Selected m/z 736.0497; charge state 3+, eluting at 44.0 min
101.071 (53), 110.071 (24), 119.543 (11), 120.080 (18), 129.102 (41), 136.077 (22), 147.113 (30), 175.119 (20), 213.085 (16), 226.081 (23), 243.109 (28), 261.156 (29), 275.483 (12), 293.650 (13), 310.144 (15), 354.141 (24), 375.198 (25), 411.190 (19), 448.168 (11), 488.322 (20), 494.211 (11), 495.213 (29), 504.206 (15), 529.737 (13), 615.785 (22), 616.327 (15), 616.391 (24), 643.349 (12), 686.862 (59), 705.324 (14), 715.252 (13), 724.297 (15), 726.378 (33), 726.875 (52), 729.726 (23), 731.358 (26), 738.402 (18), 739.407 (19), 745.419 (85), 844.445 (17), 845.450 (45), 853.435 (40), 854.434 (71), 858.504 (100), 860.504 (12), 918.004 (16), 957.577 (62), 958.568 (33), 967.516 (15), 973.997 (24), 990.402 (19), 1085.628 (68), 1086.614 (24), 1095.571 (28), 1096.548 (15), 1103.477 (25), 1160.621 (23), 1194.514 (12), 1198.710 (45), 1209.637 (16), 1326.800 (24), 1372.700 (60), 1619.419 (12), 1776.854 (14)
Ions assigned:
y1 175.119
y4 488.322
y6 745.419
y7 858.504
y8 957.577
y9 1085.628
y10 1198.710
y11 1326.800
y15^2+ 918.004
b2 243.109
y14-17^2+ 845.450
b2-17 226.081
b3-17 354.141
b6-18 724.297
b8-17 990.402
b8-18^2+ 495.213
b9-17 1103.477
b10-18^2+ 615.785
a1 101.071
p-18^3+ 729.726
Imm-H 110.071
Best candidate: QNQQDQHQIQVLEQSILR picked at isotope +1
Estimated confidence: strong
Next best: none close
Modified residues: none
Formula: C92H153N31O32
Theoretical neutral mass: 2204.1298 Da
Cleavages seen: 10 of 17
Organism: Homo sapiens
Measured neutral mass: 2205.127 Da (M+1 peak)
Stretches of unproven order: Q1-N2, Q4-H7, E13-Q14, S15-L17

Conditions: organism=Homo sapiens. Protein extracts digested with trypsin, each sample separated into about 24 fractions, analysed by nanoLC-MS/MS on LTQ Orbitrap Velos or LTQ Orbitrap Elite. The proteins underwent trypsin digestion. Fragmentation used: HCD.